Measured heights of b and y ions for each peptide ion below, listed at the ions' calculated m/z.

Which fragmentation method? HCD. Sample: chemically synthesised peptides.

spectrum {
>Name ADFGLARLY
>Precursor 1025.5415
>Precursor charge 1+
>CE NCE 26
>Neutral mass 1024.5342
peak, m/z, Intensity %, assignment
1, 391.16, 1, b4
2, 504.25, 2, b5
3, 575.28, 1, b6
4, 731.38, 5, b7
5, 839.48, 100, y7
6, 844.47, 6, b8
}

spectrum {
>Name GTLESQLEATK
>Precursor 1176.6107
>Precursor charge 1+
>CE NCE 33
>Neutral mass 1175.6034
peak, m/z, Intensity %, assignment
1, 147.11, 25, y1
2, 248.16, 22, y2
3, 272.16, 13, b3
4, 319.20, 60, y3
5, 401.20, 51, b4
6, 448.24, 100, y4
7, 488.24, 42, b5
8, 561.32, 84, y5
9, 616.29, 33, b6
10, 689.38, 24, y6
11, 729.38, 31, b7
12, 776.41, 34, y7
13, 858.42, 14, b8
14, 905.46, 16, y8
}

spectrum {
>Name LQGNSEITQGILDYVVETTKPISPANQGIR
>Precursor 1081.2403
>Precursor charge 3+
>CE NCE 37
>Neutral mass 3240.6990
peak, m/z, Intensity %, assignment
1, 175.12, 7, y1
2, 242.15, 19, b2
3, 299.17, 11, b3
4, 345.22, 3, y3
5, 413.21, 7, b4
6, 500.25, 2, b5
7, 587.33, 2, y5
8, 590.84, 2, y11^2
9, 629.29, 3, b6
10, 658.36, 2, y6
11, 742.37, 2, b7
12, 755.42, 19, y7
13, 756.41, 9, y14^2
14, 805.95, 1, y15^2
15, 842.45, 18, y8
16, 937.01, 2, y17^2
17, 955.53, 4, y9
18, 971.48, 2, b9
19, 1028.50, 2, b10
20, 1052.58, 100, y10
21, 1136.12, 2, y21^2
22, 1180.68, 14, y11
23, 1250.67, 2, y23^2
24, 1281.73, 12, y12
25, 1382.78, 12, y13
26, 1511.82, 11, y14
27, 1610.89, 13, y15
28, 1709.95, 5, y16
29, 1873.02, 2, y17
30, 1988.04, 2, y18
}

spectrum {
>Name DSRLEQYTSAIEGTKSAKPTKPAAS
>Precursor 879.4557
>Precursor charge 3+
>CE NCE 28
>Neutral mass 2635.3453
peak, m/z, Intensity %, assignment
1, 106.05, 1, y1
2, 345.18, 90, y4
3, 473.27, 6, y5
4, 479.27, 7, y10^2
5, 497.24, 4, b8^2
6, 543.32, 10, y11^2
7, 601.29, 6, b5
8, 622.35, 22, y13^2
9, 671.37, 42, y7
10, 686.88, 6, y14^2
11, 725.84, 6, b13^2
12, 729.35, 4, b6
13, 743.42, 6, y15^2
14, 799.47, 12, y8
15, 883.93, 13, b16^2
16, 892.42, 6, b7
17, 919.45, 15, b17^2
18, 957.54, 27, y10
19, 983.50, 60, b18^2
20, 993.46, 6, b8
21, 1082.55, 9, b20^2
22, 1083.06, 15, y21^2
23, 1085.63, 6, y11
24, 1146.60, 100, b21^2
25, 1151.53, 18, b10
26, 1264.62, 9, b11
27, 1372.74, 4, y14
}

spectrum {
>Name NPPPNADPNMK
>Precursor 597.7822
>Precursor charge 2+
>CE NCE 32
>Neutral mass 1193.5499
peak, m/z, Intensity %, assignment
1, 147.11, 10, y1
2, 212.10, 29, b2
3, 278.15, 7, y2
4, 309.16, 15, b3
5, 443.71, 23, y8^2
6, 489.25, 92, y4
7, 492.23, 100, y9^2
8, 540.76, 38, y10^2
9, 604.28, 4, y5
10, 675.31, 6, y6
11, 706.32, 11, b7
12, 789.36, 10, y7
13, 803.37, 3, b8
14, 886.41, 52, y8
15, 983.46, 93, y9
}

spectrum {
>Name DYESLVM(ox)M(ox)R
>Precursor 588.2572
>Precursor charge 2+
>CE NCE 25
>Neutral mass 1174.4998
peak, m/z, Intensity %, assignment
1, 175.12, 5, y1
2, 279.10, 82, b2
3, 284.63, 3, y4^2
4, 322.15, 11, y2
5, 341.17, 4, y5^2
6, 384.69, 3, y6^2
7, 408.14, 37, b3
8, 449.21, 15, y7^2
9, 469.19, 60, y3
10, 495.17, 17, b4
11, 530.74, 4, y8^2
12, 568.26, 92, y4
13, 608.26, 8, b5
14, 681.34, 35, y5
15, 707.32, 5, b6
16, 768.37, 100, y6
17, 897.42, 56, y7
}

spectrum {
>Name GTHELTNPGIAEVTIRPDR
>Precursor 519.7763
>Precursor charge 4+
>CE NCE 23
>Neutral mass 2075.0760
peak, m/z, Intensity %, assignment
1, 159.08, 5, b2
2, 175.12, 2, y1
3, 328.70, 4, y5^2
4, 352.86, 2, y9^3
5, 377.18, 5, b7^2
6, 379.22, 2, y6^2
7, 387.20, 3, y3
8, 390.56, 4, y10^3
9, 425.18, 2, b4
10, 425.71, 4, b8^2
11, 428.75, 5, y7^2
12, 441.92, 100, y12^3
13, 454.22, 17, b9^2
14, 479.93, 3, y13^3
15, 493.27, 13, y8^2
16, 510.76, 8, b10^2
17, 528.79, 83, y9^2
18, 538.26, 4, b5
19, 546.28, 3, b11^2
20, 585.34, 41, y10^2
21, 613.85, 41, y11^2
22, 639.31, 8, b6
23, 640.01, 41, y17^3
24, 656.38, 4, y5
25, 662.37, 62, y12^2
26, 673.69, 2, y18^3
27, 753.35, 24, b7
28, 757.43, 5, y6
29, 769.92, 1, y14^2
30, 856.50, 3, y7
31, 907.43, 13, b9
32, 985.54, 3, y8
}

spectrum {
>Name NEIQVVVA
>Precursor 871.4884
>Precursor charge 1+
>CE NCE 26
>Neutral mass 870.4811
peak, m/z, Intensity %, assignment
1, 189.12, 2, y2
2, 244.09, 40, b2
3, 288.19, 1, y3
4, 357.18, 49, b3
5, 485.24, 55, b4
6, 515.32, 6, y5
7, 584.30, 100, b5
8, 683.37, 64, b6
9, 782.44, 17, b7
}

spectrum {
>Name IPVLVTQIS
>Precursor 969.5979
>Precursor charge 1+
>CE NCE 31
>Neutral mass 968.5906
peak, m/z, Intensity %, assignment
1, 211.14, 19, b2
2, 310.21, 100, b3
3, 423.30, 45, b4
4, 522.36, 32, b5
5, 623.41, 10, b6
6, 751.47, 22, b7
7, 864.56, 9, b8
}

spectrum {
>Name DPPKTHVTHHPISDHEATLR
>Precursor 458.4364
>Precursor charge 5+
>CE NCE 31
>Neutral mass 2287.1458
peak, m/z, Intensity %, assignment
1, 175.12, 35, y1
2, 195.13, 4, y3^2
3, 213.09, 17, b2
4, 288.20, 15, y2
5, 363.70, 37, y6^2
6, 380.20, 87, y10^3
7, 389.25, 46, y3
8, 421.21, 13, y7^2
9, 425.89, 28, y11^3
10, 438.23, 4, b4
11, 438.73, 4, b8^2
12, 454.24, 2, b12^3
13, 460.29, 100, y4
14, 464.73, 54, y8^2
15, 471.57, 9, y12^3
16, 483.25, 15, b13^3
17, 505.26, 17, y13^3
18, 507.26, 4, b9^2
19, 521.27, 30, y9^2
20, 521.60, 2, b14^3
21, 538.28, 9, y14^3
22, 539.28, 4, b5
23, 567.28, 2, b15^3
24, 569.80, 93, y10^2
25, 583.96, 11, y15^3
26, 589.33, 48, y5
27, 617.65, 22, y16^3
28, 638.33, 11, y11^2
29, 660.35, 9, y17^3
30, 676.34, 11, b6
31, 692.70, 4, y18^3
32, 706.86, 2, y12^2
33, 724.38, 9, b13^2
34, 726.39, 13, y6
35, 757.38, 6, y13^2
36, 806.91, 6, y14^2
37, 841.42, 6, y7
38, 928.45, 20, y8
39, 1041.53, 4, y9
40, 1138.59, 7, y10
}

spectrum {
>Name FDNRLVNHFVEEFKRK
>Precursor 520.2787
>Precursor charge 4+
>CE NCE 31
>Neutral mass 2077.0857
peak, m/z, Intensity %, assignment
1, 147.11, 22, y1
2, 263.10, 17, b2
3, 289.69, 100, y4^2
4, 303.21, 17, y2
5, 354.21, 17, y5^2
6, 407.22, 33, y9^3
7, 418.73, 11, y6^2
8, 431.31, 22, y3
9, 445.24, 17, y10^3
10, 468.27, 39, y7^2
11, 478.26, 6, y11^3
12, 498.75, 50, b8^2
13, 533.25, 6, b4
14, 541.80, 83, y8^2
15, 572.29, 22, b9^2
16, 578.38, 17, y4
17, 606.00, 44, y14^3
18, 610.33, 39, y9^2
19, 621.82, 22, b10^2
20, 644.35, 89, y15^3
21, 646.33, 22, b5
22, 667.35, 50, y10^2
23, 686.34, 33, b11^2
24, 707.42, 17, y5
25, 716.89, 11, y11^2
26, 745.40, 17, b6
27, 750.87, 33, b12^2
28, 836.46, 22, y6
29, 859.44, 39, b7
30, 935.53, 17, y7
31, 1082.60, 6, y8
}